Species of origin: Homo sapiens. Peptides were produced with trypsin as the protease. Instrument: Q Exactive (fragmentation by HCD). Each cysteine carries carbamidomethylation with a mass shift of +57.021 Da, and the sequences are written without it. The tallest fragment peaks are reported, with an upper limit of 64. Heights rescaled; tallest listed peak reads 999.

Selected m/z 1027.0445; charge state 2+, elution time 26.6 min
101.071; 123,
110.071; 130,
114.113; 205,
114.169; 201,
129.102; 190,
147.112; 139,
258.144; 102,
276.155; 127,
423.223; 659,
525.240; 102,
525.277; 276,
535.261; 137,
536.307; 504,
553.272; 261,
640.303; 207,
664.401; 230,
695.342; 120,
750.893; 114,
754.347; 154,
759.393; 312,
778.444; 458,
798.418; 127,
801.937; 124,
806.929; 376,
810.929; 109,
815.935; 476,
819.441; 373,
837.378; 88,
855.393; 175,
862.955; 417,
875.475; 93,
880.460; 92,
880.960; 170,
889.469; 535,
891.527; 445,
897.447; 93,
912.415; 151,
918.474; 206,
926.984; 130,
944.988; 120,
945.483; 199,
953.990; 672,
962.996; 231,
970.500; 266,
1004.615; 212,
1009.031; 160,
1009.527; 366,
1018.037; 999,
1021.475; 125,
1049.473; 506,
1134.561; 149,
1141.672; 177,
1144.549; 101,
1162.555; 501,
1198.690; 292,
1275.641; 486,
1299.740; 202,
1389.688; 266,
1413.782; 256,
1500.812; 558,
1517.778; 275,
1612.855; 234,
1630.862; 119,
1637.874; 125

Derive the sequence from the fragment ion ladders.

The precursor at m/z 1027.0445 with charge 2+ has a neutral mass of 2052.074 Da.

Reading from the C-terminal end, the y series starts at water plus a proton (19.018):
y1 147.112: +128.094 = K
y2 276.155: +129.043 = E
y3 423.223: +147.068 = F
y4 536.307: +113.084 = L/I
y5 664.401: +128.094 = K
y6 778.444: +114.043 = N
y7 891.527: +113.083 = L/I
y8 1004.615: +113.088 = L/I
y9 1141.672: +137.057 = H
y10 1198.690: +57.018 = G
y11 1299.740: +101.050 = T
y12 1413.782: +114.042 = N
y13 1500.812: +87.030 = S
y14 1637.874: +137.062 = H
The last y ion falls 415.21 short of MH+, which corresponds to a gap that this step does not resolve

b ions in order from the N-terminus, measured from a proton (1.007):
b? 553.272: +552.265 = a gap that this step does not resolve
b? 640.303: +87.031 = S
b? 754.347: +114.044 = N
b? 855.393: +101.046 = T
b? 912.415: +57.022 = G
b? 1049.473: +137.058 = H
b? 1162.555: +113.082 = L/I
b? 1275.641: +113.086 = L/I
b? 1389.688: +114.047 = N
b? 1517.778: +128.090 = K
b? 1630.862: +113.084 = L/I
Interval from the last b ion to the full peptide (MH+ less H2O): 404.21 = a gap that this step does not resolve

Reading, N- to C-terminus: {415.21}HSNTGHLLNKLFEK (unresolved stretches are given as masses). Any L could be I.

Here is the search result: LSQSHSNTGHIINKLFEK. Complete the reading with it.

415.21 Da is LSQS, whose residues add up to 415.207.
Peptide mass: 2052.075 Da (calculated).

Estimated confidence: 0.99
Annotation: immonium Q = 101.071 | immonium H = 110.071 | y1-H2O = 129.102 | y1 = 147.112 | y2-H2O = 258.144 | y2 = 276.155 | y3 = 423.223 | b10 2+ = 525.240 | a5 = 525.277 | b5-H2O = 535.261 | y4 = 536.307 | b5 = 553.272 | b6 = 640.303 | y5 = 664.401 | b13 2+ = 695.342 | b7 = 754.347 | b14 2+ = 759.393 | y6 = 778.444 | b15-H2O 2+ = 806.929 | y14-NH3 2+ = 810.929 | b15 2+ = 815.935 | y14 2+ = 819.441 | b8-H2O = 837.378 | b8 = 855.393 | y15 2+ = 862.955 | b16-H2O 2+ = 880.460 | b16-NH3 2+ = 880.960 | b16 2+ = 889.469 | y7 = 891.527 | b9 = 912.415 | y16-NH3 2+ = 918.474 | y16 2+ = 926.984 | b17-H2O 2+ = 944.988 | b17-NH3 2+ = 945.483 | b17 2+ = 953.990 | y17 2+ = 970.500 | y8 = 1004.615 | parent-H2O 2+ = 1018.037 | a10 = 1021.475 | b10 = 1049.473 | a11 = 1134.561 | y9 = 1141.672 | b11-H2O = 1144.549 | b11 = 1162.555 | y10 = 1198.690 | b12 = 1275.641 | y11 = 1299.740 | b13 = 1389.688 | y12 = 1413.782 | y13 = 1500.812 | b14 = 1517.778 | b15-H2O = 1612.855 | b15 = 1630.862 | y14 = 1637.874